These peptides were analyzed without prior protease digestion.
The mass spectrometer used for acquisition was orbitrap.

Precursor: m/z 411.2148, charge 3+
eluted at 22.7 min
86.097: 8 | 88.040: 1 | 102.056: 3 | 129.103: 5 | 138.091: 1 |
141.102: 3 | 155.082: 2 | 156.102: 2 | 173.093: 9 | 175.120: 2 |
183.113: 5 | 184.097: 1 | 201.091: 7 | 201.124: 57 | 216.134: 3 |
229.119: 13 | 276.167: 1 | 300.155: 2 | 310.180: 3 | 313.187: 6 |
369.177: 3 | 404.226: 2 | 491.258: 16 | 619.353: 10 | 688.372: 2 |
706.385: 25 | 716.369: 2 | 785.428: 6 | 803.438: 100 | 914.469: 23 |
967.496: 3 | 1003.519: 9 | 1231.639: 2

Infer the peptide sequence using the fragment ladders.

Precursor m/z = 411.2148, charge = 3+, neutral mass = 1230.623 Da.

The y ions, taken from the C-terminus, build up from water plus a proton (19.018):
y1 175.120: +156.102 = R
y2 276.167: +101.047 = T
y3 404.226: +128.059 = Q
y4 491.258: +87.032 = S
y5 619.353: +128.095 = K
y6 706.385: +87.032 = S
y7 803.438: +97.053 = P
y9 1003.519: +200.081 = possibly A + E, or C + P
Gap between the last y ion and the whole peptide (MH+): 228.11 = possibly D + L/I, or E + V, or M + P

Stepping through the b ions from the N-terminus, beginning from a proton (1.007):
b2 229.119: +228.112 = possibly D + L/I, or E + V, or M + P
b3 300.155: +71.036 = A

Between the cleavages of b 300.155 and y 803.438, by the precursor mass: 129.04 = E

The steps fix {228.112}AEPSKSQTR, where a mass stands for residues that they leave open.

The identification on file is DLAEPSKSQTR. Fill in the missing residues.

DL accounts for the 228.112 gap (calc. 228.111).
The whole peptide comes to 1230.620 Da, against 1230.623 measured.

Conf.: 99%
Ion assignments: y7 at 803.438, a2 at 201.124, y6 at 706.385, y8-H2O at 914.469, y4 at 491.258, b2 at 229.119, y5 at 619.353, y9 at 1003.519, imm(L/I) at 86.097, y7-H2O at 785.428, int(PSK) at 313.187, int(SK) at 216.134, y5^2+ at 310.180, imm(E) at 102.056, y3 at 404.226, y1 at 175.120, b3 at 300.155, y6-H2O at 688.372, a1 at 88.040, y2 at 276.167